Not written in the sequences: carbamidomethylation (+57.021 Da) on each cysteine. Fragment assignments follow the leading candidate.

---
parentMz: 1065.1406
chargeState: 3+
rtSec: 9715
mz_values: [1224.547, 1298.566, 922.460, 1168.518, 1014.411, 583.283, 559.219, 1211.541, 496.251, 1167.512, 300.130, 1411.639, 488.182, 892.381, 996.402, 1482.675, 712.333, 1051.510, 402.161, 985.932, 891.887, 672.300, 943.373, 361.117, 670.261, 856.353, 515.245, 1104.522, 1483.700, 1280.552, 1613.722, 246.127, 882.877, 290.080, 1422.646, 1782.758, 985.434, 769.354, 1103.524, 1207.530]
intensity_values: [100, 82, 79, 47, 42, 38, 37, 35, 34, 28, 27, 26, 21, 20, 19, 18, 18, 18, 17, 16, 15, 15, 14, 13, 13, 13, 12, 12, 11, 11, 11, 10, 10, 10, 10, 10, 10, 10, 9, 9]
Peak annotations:
* 246.127 = a2
* 290.080 = int(CE)
* 300.130 = y3
* 361.117 = int(CEA)
* 488.182 = int(PTCE)
* 496.251 = y5
* 559.219 = int(PTCEA)
* 583.283 = y6
* 670.261 = b6
* 672.300 = int(PTCEAI)
* 712.333 = y7
* 882.877 = b16-H2O 2+
* 891.887 = b16 2+
* 892.381 = b16 2+ isotope
* 922.460 = y9
* 943.373 = b8
* 985.434 = y18 2+
* 985.932 = y18 2+ isotope
* 996.402 = b9-H2O
* 1014.411 = b9
* 1051.510 = y10
* 1211.541 = y11
* 1224.547 = b11
* 1280.552 = y12-H2O
* 1298.566 = y12
* 1422.646 = b13
* 1782.758 = b16
Likeliest peptide: CIDSGHWSAPLPTCEAISCEPLESPVHGS (99%)
Modifications: only the fixed ones; Formula: C135H205N37O47S3; Error: +1.5 ppm; Backbone bonds with an ion: 14 of 28; Precursor neutral mass: 3192.400 Da; Stretches of unproven order: C1-H6, W7-S8, P10-L11, P12-T13, C14-A16, P21-L22, P25-V26, H27-S29

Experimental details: Species sampled: Homo sapiens. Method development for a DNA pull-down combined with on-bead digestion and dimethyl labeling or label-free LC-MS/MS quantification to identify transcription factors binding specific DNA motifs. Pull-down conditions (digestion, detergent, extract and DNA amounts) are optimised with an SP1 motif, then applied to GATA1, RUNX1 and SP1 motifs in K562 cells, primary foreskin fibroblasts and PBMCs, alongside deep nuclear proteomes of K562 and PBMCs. These are HCD spectra.